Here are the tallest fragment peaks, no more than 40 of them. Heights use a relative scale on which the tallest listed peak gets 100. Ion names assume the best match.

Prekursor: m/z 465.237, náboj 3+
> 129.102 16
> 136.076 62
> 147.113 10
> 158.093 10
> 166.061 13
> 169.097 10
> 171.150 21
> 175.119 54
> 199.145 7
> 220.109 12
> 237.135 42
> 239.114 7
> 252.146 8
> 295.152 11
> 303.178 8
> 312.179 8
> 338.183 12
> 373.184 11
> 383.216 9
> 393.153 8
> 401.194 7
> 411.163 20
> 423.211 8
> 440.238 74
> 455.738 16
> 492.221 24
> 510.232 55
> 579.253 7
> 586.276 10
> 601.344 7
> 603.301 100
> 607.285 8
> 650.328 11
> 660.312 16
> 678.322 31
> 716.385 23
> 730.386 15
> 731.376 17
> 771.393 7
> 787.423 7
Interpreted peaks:
  175.119 y1
  312.179 y2
  383.216 y3
  440.238 y4
  603.301 y5
  716.385 y6
  787.423 y7
  237.135 b2
  338.183 b3
  510.232 b5
  607.285 b6
  678.322 b7
  158.093 y1-NH3
  295.152 y2-NH3
  423.211 y4-NH3
  586.276 y5-NH3
  492.221 b5-H2O
  660.312 b7-H2O
  650.328 a7
  169.097 int PA
  239.114 int HT
  411.163 int HTGD
  136.076 immonium Y
Interpretation: VHTGDPAIYGAHR
Estimated confidence: high
Mods: none; Share of listed intensity explained: 76%; Cleavages seen: 10 of 12; Source protein: Precorrin-4 C(11)-methyltransferase (cobM, D5R9Z9); Precursor neutral mass: 1392.689 Da; Order not fixed by the main ion series: V1-H2, G4-D5

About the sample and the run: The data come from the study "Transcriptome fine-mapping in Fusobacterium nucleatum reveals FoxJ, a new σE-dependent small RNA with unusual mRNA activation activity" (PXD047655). Organism(s): Fusobacterium nucleatum subsp. nucleatum ATCC 23726. Sample conditions: strain: ATCC 23726; material: cells; genome: NZ_CP028109.1. Enzymatic digestion was performed using trypsin. The measurements used Orbitrap Fusion as the mass spectrometer and HCD for fragmentation.